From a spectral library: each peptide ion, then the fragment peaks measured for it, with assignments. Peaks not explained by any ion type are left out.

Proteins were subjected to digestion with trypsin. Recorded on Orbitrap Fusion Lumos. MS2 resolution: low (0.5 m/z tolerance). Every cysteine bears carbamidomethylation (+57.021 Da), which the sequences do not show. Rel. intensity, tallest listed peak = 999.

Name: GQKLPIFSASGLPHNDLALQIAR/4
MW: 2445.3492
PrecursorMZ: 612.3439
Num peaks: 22
214.40 94 b4 2+
286.27 107 a3
359.40 88 y3
427.38 195 b4
487.43 145 y4
524.47 159 b5
624.63 999 y11 2+
637.52 348 b6
671.50 241 y6
681.06 148 y12 2+
709.67 313 y13 2+
753.22 762 y14 2+
767.51 136 b7-NH3 or y7-NH3
784.56 259 y7 or b7
788.74 578 y15 2+
831.76 736 b16 2+ or y16 2+
853.61 118 b8-H2O
899.59 129 y8
905.72 326 y17 2+
1013.60 275 y9
1150.66 104 y10
1247.73 445 y11
How sure: 99%